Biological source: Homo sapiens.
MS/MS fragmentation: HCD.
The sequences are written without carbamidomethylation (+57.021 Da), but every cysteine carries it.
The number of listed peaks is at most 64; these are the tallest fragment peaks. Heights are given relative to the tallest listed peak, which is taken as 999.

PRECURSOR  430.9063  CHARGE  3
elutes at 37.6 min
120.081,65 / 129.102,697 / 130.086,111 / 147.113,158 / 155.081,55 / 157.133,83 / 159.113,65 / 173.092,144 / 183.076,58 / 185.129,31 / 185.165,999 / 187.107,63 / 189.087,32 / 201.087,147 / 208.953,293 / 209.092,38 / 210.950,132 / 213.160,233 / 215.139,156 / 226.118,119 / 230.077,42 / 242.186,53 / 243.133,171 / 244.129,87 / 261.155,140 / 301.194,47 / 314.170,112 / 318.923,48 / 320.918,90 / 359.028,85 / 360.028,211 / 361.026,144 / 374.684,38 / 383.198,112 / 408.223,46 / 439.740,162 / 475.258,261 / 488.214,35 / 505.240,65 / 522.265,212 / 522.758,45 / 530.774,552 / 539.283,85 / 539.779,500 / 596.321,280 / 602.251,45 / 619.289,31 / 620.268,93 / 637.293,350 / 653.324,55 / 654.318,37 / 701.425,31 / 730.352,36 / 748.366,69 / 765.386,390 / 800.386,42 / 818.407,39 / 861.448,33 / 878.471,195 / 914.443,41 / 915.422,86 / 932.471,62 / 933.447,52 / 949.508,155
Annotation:
mz,ion
185.165,a2
129.102,y1-H2O
530.774,y9-H2O++
539.779,y9++
765.386,y6
637.293,y5
596.321,y10++
475.258,y8++
213.160,b2
522.265,y4
878.471,y7
243.133,int(IE)
439.740,y7++
147.113,y1
215.139,int(IE-CO)
949.508,y8
201.087,int(EA)
173.092,int(EA-CO)
261.155,y2
314.170,int(IEA)
383.198,y6++
130.086,y1-NH3
620.268,y5-NH3
244.129,y2-NH3
157.133,int(AL-CO)
748.366,y6-NH3
505.240,y4-NH3
120.081,immonium F
183.076,int(EA-H2O)
242.186,int(LK)
408.223,y3
230.077,int(DN)
374.684,y6-NH3++
861.448,y7-NH3
619.289,y5-H2O
185.129,int(AL)
Sequence: VIEALKDNFNK 99%
Formula: C58H95N15O18
Error: -0.7 ppm
Matched intensity: 77%
Protein: Ribosome-recycling factor, mitochondrial (MRRF, Q96E11)
Species: Homo sapiens
Measured neutral mass: 1289.697 Da
Stretches of unproven order: none